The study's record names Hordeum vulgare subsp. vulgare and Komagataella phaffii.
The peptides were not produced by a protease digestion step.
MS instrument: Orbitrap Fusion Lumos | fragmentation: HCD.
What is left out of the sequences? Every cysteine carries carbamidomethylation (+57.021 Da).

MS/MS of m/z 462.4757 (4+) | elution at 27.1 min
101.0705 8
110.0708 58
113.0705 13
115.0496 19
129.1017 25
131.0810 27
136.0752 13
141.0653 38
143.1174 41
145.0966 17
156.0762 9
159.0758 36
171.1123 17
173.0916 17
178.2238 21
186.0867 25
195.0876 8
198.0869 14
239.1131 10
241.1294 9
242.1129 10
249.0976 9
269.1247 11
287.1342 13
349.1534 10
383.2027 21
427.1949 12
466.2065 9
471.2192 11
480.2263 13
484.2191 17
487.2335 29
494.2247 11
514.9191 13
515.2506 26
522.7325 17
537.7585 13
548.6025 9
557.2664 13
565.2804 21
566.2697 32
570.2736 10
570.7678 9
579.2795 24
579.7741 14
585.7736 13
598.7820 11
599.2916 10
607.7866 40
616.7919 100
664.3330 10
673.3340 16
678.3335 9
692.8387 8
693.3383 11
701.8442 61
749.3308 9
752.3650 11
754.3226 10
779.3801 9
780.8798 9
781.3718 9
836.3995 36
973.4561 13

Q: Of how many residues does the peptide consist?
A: 21 amino acid residues.

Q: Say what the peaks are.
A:
  383.2027 y4
  678.3335 y7 +GHT
  779.3801 y8 +T
  836.3995 y9 +G
  973.4561 y10 +H
  487.2335 y10++
  537.7585 y11++ +T
  566.2697 y12++ +G
  616.7919 y13++ +T
  673.3340 y14++ +I
  701.8442 y15++ +G
  752.3650 y16++ +T
  780.8798 y17++ +G
  115.0496 b2 +GG
  186.0867 b3 +A
  287.1342 b4 +T
  171.1123 y2-H2O
  557.2664 y12-H2O++
  607.7866 y13-H2O++
  664.3330 y14-H2O++
  692.8387 y15-H2O++
  269.1247 b4-H2O
  427.1949 b6-H2O
  484.2191 b7-H2O
  131.0810 int TG-CO
  141.0653 int TG-H2O
  145.0966 int AT-CO
  159.0758 int TG
  173.0916 int AT
  195.0876 int HG
  239.1131 int TH
  110.0708 imm(H)
  693.3383 y15-H2O++ isotope

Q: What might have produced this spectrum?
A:
1. GGATGTGITGTHGTGHTHGLG - 99%

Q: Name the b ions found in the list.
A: b2, b3 and b4.

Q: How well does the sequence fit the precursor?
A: Compared with the calculated m/z (462.4752), the error amounts to +1.0 ppm.